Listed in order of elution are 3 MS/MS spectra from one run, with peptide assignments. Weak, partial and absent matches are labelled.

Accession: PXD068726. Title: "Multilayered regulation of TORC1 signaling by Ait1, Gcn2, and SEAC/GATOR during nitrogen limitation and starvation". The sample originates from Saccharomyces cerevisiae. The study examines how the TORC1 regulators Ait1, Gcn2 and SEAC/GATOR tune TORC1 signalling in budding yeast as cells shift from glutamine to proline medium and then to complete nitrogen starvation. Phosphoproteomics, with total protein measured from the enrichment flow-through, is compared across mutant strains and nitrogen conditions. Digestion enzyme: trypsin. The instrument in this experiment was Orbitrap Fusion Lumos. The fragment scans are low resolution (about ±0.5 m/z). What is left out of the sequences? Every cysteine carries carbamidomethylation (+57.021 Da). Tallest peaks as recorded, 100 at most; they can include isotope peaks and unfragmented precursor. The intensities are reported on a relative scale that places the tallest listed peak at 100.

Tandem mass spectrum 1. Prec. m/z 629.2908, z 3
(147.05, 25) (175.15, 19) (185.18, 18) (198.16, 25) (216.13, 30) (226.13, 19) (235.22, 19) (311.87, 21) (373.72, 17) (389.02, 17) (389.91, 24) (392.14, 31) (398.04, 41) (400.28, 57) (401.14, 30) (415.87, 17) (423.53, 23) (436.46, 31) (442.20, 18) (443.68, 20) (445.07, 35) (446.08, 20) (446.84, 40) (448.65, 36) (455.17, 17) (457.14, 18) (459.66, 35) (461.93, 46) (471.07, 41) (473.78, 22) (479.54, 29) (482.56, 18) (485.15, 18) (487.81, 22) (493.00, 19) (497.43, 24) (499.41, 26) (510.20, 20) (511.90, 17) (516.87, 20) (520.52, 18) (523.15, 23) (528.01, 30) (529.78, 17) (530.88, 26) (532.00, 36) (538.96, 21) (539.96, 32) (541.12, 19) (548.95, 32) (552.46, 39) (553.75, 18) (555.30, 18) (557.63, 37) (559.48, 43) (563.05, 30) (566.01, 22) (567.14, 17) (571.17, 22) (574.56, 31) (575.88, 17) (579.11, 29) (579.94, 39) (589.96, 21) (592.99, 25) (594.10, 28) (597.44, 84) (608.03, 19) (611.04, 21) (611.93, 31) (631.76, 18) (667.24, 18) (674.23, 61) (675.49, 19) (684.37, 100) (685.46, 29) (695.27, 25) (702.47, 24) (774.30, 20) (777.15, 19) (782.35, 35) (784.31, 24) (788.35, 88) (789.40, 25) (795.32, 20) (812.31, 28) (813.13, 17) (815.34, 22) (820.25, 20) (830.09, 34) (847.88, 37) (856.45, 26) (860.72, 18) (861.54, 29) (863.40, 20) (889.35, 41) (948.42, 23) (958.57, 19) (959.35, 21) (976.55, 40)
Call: SRTTIDNTSQSGAS[Phospho]PQR
How sure: confident
Also possible: nothing close
Mods: phosphorylation on S14 | Formula: C70H121N26O33P | Theoretical neutral mass: 1884.8327 Da | Bond coverage: 9 of 16 | Species: Saccharomyces cerevisiae | Stretches of unproven order: S1-I5, G12-S14, P15-Q16
Interpreted peaks: 175.15: y1; 400.28: y3; 695.27: y6; 782.35: y7; 499.41: y9^2; 559.48: b5; 674.23: b6; 788.35: b7; 889.35: b8; 445.07: b8^2; 976.55: b9; 856.45: b16^2; 684.37: y7-98; 226.13: b2-18; 216.13: a2; 685.46: y7-98+i; 789.40: b7+i

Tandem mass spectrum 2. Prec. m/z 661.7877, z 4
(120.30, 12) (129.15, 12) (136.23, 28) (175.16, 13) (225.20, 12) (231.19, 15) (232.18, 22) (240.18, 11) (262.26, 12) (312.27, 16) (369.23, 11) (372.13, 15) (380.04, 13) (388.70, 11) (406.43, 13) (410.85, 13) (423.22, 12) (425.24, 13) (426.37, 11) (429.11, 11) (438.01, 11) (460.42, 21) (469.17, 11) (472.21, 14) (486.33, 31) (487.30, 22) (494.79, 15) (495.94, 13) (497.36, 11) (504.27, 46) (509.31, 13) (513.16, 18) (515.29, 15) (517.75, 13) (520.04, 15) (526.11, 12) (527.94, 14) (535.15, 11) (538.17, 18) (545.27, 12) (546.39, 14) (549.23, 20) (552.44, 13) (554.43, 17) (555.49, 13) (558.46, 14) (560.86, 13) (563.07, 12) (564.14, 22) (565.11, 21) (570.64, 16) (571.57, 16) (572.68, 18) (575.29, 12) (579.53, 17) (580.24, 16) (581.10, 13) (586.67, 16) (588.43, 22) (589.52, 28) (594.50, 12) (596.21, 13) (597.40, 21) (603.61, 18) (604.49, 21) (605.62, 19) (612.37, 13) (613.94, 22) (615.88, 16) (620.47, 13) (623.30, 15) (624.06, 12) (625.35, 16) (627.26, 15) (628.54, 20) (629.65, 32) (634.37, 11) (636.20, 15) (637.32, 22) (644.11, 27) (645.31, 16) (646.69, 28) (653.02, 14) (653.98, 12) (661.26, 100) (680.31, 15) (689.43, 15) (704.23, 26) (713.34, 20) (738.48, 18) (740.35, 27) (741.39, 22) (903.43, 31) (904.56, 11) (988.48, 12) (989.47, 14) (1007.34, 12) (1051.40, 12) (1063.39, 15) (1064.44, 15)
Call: LTDHSGEYFTSNSTSS[Phospho]LNHHSSR
How sure: possible
Also possible: LTDHSGEYFTSNS[Phospho]TSSLNHHSSR [unlikely]; LTDHSGEYFTSNSTS[Phospho]SLNHHSSR [unlikely]; LTDHSGEYFTSNST[Phospho]SSLNHHSSR [unlikely]
Same sequence; the site is what is uncertain.
Species: Saccharomyces cerevisiae
Interpreted peaks (first sequence): 175.16: y1; 262.26: y2; 486.33: y4; 623.30: y5; 369.23: y6^2; 509.31: y8^2; 646.69: y11^2; 704.23: y12^2; 740.35: b7; 903.43: b8; 469.17: y4-17; 554.43: b5 or y10-98^2; 637.32: p-98^4; 120.30: F immonium; 136.23: Y immonium; 904.56: b8+i

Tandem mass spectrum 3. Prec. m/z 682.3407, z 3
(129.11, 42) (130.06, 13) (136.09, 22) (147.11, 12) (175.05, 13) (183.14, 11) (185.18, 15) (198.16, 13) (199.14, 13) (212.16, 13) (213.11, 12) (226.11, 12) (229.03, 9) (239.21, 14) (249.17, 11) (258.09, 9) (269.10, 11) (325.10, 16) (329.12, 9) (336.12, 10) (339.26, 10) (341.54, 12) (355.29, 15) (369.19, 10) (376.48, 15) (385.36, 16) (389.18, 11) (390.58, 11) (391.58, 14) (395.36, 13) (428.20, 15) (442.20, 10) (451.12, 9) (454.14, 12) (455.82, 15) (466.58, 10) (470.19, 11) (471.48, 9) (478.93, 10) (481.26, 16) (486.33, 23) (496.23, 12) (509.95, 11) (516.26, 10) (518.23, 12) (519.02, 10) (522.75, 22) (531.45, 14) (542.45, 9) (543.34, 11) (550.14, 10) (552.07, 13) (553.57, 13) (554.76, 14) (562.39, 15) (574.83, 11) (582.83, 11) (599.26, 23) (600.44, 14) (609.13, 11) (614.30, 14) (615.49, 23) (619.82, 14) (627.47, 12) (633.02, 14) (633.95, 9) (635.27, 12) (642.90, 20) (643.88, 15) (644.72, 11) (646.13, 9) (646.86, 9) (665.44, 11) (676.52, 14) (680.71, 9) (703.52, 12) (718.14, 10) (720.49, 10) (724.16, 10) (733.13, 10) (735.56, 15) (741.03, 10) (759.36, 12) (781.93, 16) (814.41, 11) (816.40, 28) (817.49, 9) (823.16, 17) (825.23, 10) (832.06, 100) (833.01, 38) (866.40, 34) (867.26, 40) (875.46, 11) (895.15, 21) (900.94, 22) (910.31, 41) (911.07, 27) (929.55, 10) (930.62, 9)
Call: KSS[Phospho]PTRYSELGCLTLPR
How sure: probable
Also possible: KS[Phospho]SPTRYSELGCLTLPR [unlikely]
Same sequence; the site is what is uncertain.
Mods: phosphorylation on S3 | Formula: C84H142N25O30PS | Theoretical neutral mass: 2043.9813 Da | Bond coverage: 9 of 16 | Species: Saccharomyces cerevisiae | Stretches of unproven order: K1-S3, P4-T5, R6-E9, L15-P16
Interpreted peaks (first sequence): 175.05: y1; 385.36: y3; 486.33: y4; 599.26: y5; 759.36: y6; 816.40: y7; 929.55: y8; 733.13: y12^2; 832.06: y14^2; 615.49: b10^2; 866.40: y15-98^2; 910.31: y16-98^2; 509.95: b9-98^2; 136.09: Y immonium; 817.49: y7+i